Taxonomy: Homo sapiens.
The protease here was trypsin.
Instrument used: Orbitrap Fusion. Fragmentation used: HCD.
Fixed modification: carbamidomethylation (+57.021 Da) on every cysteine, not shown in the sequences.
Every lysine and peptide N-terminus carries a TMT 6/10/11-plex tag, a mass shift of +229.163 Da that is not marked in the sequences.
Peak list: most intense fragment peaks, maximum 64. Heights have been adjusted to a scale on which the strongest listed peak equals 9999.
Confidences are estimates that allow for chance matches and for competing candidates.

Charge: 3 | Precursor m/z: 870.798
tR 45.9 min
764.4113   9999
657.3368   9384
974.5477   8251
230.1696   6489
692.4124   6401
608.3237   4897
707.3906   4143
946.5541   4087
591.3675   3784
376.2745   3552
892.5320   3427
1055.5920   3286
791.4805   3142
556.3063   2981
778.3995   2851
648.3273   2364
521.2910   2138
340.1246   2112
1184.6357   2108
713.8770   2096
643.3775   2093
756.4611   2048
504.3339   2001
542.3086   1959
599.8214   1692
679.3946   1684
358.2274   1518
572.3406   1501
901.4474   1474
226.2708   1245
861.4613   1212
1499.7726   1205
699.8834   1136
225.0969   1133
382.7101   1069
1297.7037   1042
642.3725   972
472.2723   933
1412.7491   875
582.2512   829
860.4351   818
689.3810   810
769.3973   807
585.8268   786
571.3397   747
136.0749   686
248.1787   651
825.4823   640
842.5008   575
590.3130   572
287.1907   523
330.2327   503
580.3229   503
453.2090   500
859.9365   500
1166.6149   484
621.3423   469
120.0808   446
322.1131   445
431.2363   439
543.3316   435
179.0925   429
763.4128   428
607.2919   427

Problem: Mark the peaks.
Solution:
376.2745	y1
504.3339	y2
591.3675	y3
692.4124	y4
791.4805	y5
892.5320	y6
1055.5920	y7
1184.6357	y8
1297.7037	y9
1412.7491	y10
1499.7726	y11
287.1907	b1
358.2274	b2
521.2910	b3
608.3237	b4
707.3906	b5
764.4113	b6
861.4613	b7
974.5477	b8
556.3063	b9^2
599.8214	b10^2
657.3368	b11^2
713.8770	b12^2
778.3995	b13^2
859.9365	b14^2
1166.6149	y8-H2O
590.3130	b4-H2O
689.3810	b5-H2O
648.3273	b11-H2O^2
769.3973	b13-H2O^2
901.4474	b15-H2O^2
330.2327	a2
679.3946	a5
946.5541	a8
225.0969	internal HS
322.1131	internal HSD-H2O
340.1246	internal HSD
453.2090	internal LHSD
136.0749	immonium Y
230.1696	tag ion
860.4351	b14^2 M+1

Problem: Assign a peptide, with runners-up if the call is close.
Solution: GAYSVGPLHSDLEYTVTSQK
Match confidence: 0.99
Lower-ranked matches: n/a